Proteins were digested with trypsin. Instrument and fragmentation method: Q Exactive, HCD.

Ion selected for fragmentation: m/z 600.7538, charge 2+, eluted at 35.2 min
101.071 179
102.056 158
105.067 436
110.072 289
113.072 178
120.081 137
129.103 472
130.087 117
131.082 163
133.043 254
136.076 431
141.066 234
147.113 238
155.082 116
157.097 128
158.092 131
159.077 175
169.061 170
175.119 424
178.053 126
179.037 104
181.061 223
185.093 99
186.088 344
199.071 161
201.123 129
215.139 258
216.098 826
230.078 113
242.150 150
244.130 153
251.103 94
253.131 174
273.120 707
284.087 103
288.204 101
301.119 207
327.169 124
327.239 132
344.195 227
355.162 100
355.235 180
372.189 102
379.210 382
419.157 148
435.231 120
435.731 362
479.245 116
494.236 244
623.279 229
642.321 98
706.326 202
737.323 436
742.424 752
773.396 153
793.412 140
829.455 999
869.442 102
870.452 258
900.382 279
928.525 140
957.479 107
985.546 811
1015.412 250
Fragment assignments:
y1 +R 175.12
y3 +GF 379.21
y4 +D 494.24
y5 +E 623.28
y6 +N 737.32
y7 +Y 900.38
y8 +D 1015.41
b2 +AN 186.09
b3 +D 301.12
b2-NH3 169.06
b3-NH3 284.09
a2 158.09
a3 273.12
Imm-E 102.06
Imm-F 120.08
Imm-Y 136.08
Top hit: ANDYNEDGFR - secure, 99%
Modifications: none | Monoisotopic mass: 1199.4843 Da | Mass error: +7.3 ppm | Matched intensity: 30% | Cleavages seen: 7 of 9 | Peptide ends: one end was not made by the enzyme | Order not shown by the fragments: A1-N2, G8-F9